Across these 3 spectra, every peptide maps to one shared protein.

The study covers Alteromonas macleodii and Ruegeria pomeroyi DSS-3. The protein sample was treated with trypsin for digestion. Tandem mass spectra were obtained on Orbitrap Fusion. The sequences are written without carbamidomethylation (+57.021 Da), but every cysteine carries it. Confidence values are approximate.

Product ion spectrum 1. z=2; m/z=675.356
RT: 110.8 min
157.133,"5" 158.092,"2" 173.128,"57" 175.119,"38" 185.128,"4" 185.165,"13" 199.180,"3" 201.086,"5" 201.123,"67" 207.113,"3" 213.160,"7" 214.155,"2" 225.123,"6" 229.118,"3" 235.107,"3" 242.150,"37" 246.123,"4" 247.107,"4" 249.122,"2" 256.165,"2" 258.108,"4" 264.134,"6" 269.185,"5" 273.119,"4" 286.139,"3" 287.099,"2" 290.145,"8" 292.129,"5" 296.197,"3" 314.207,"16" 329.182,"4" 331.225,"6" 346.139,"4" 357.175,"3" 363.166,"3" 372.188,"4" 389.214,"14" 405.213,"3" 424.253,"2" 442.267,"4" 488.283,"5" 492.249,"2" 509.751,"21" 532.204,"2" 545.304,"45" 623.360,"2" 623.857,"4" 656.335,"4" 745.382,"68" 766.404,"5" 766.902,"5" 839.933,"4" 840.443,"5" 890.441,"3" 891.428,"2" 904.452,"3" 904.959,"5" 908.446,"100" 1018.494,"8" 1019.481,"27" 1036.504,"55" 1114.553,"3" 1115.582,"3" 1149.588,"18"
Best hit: SLIQYAEGVVDR
Confidence: 99%
Close rivals: n/a
Marked peaks: 175.119 y1; 290.145 y2; 389.214 y3; 488.283 y4; 545.304 y5; 745.382 y7; 908.446 y8; 1036.504 y9; 1149.588 y10; 201.123 b2; 314.207 b3; 442.267 b4; 158.092 y1-NH3; 273.119 y2-NH3; 372.188 y3-NH3; 656.335 y6-H2O; 890.441 y8-H2O; 891.428 y8-NH3; 1018.494 y9-H2O; 1019.481 y9-NH3; 509.751 y9-H2O 2+; 296.197 b3-H2O; 424.253 b4-H2O; 173.128 a2; 201.086 internal-AE; 207.113 internal-YA-CO; 214.155 internal-IQ-CO; 235.107 internal-YA; 242.150 internal-IQ; 256.165 internal-GVV; 258.108 internal-AEG; 264.134 internal-QY-CO; 286.139 internal-EGV; 292.129 internal-QY; 357.175 internal-AEGV; 363.166 internal-QYA; 405.213 internal-IQY

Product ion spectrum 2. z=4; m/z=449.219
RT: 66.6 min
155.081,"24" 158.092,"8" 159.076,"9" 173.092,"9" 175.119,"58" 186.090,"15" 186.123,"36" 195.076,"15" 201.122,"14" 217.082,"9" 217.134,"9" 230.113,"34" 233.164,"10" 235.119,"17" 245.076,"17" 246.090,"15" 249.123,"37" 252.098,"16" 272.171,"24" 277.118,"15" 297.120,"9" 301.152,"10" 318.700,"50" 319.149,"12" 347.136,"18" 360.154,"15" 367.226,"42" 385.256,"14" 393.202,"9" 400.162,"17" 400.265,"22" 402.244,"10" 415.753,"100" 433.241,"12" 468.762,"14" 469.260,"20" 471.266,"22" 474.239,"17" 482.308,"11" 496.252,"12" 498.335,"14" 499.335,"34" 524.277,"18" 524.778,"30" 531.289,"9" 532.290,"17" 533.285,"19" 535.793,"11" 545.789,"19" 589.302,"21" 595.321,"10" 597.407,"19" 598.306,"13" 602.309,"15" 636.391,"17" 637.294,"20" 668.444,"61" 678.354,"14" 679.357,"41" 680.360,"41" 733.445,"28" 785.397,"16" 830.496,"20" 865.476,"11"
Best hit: MNTPFDEEPPHVKPR
Confidence: 99%
Close rivals: n/a
Marked peaks: 175.119 y1; 272.171 y2; 400.265 y3; 499.335 y4; 636.391 y5; 318.700 y5 2+; 733.445 y6; 367.226 y6 2+; 830.496 y7; 415.753 y7 2+; 602.309 y10 2+; 246.090 b2; 347.136 b3; 158.092 y1-NH3; 482.308 y4-NH3; 471.266 y8-H2O 2+; 535.793 y9-H2O 2+; 360.154 internal-PFD

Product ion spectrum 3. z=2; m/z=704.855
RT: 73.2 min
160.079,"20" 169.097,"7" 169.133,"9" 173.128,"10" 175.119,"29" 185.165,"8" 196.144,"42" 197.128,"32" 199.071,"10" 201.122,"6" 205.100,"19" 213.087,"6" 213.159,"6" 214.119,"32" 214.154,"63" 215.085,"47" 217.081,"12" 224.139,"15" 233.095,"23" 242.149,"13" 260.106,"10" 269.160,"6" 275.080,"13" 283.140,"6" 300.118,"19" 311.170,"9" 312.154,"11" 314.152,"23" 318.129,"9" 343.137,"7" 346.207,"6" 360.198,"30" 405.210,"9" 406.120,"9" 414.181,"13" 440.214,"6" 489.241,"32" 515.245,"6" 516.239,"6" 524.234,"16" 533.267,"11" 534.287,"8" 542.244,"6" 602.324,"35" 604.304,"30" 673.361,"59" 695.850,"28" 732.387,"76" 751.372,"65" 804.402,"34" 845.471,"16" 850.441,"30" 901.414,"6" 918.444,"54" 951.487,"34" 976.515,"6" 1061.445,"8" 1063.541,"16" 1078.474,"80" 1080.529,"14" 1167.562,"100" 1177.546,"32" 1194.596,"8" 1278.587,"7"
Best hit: QISETVFAQTER
Confidence: 99%
Close rivals: n/a
Marked peaks: 175.119 y1; 405.210 y3; 533.267 y4; 604.304 y5; 751.372 y6; 850.441 y7; 951.487 y8; 1080.529 y9; 1167.562 y10; 242.149 b2; 516.239 y4-NH3; 224.139 b2-H2O; 311.170 b3-H2O; 312.154 b3-NH3; 440.214 b4-H2O; 542.244 b5-NH3; 214.154 a2; 695.850 p-H2O 2+; 300.118 internal-SET-H2O; 318.129 internal-SET
Probable second peptide in the scan: MTVCNMAIEGGAR, charge 2, m/z 705.32; its peaks: 233.095 b2; 360.198 y4; 489.241 y5; 602.324 y6; 673.361 y7; 804.402 y8; 918.444 y9; 1078.474 y10; 1177.546 y11; 1278.587 y12

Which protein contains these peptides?
DUF502 domain-containing protein (SPO2062, Q5LRR3, Ruegeria pomeroyi).

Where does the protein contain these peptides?
MNTPFDEEPPHVKPR (1-15), SLIQYAEGVVDR (96-107), QISETVFAQTER (120-131).

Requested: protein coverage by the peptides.
The peptides cover 39 of the 224 residues, i.e. 17%.